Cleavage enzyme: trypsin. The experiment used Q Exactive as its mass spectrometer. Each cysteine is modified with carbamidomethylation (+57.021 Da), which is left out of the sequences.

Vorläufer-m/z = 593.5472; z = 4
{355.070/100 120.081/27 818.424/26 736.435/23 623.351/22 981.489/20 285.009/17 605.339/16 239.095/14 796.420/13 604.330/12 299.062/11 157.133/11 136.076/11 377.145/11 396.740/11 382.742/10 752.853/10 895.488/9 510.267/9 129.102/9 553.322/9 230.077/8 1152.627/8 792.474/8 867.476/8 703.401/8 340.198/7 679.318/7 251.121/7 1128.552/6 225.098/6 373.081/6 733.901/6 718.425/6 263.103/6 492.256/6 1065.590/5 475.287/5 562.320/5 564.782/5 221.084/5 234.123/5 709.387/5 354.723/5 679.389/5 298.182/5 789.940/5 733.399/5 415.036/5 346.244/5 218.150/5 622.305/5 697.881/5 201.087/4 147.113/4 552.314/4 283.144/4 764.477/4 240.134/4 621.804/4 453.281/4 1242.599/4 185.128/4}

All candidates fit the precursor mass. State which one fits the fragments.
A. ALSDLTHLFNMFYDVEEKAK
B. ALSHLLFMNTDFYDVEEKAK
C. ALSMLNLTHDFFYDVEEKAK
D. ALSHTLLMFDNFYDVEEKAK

The answer is ALSHTLLMFDNFYDVEEKAK, option D. The matched b and y ions number 12 for A, 12 for B, 12 for C and 20 for D.

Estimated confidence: near certain
Interpreted peaks: 120.08 (immonium F), 129.10 (y1-H2O), 136.08 (immonium Y), 147.11 (y1), 157.13 (a2), 185.13 (b2), 218.15 (y2), 225.10 (internal-SH), 230.08 (internal-DN), 263.10 (internal-FD), 346.24 (y3), 377.15 (internal-FDN), 475.29 (y4), 492.26 (b5-H2O), 510.27 (b5), 564.78 (y9^2+), 604.33 (y5), 605.34 (b6-H2O), 621.80 (y10^2+), 622.31 (b11^2+), 623.35 (b6), 679.32 (y11^2+), 703.40 (y6), 718.43 (b7-H2O), 736.44 (b7), 752.85 (y12^2+), 818.42 (y7), 867.48 (b8), 981.49 (y8), 1128.55 (y9), 1242.60 (y10)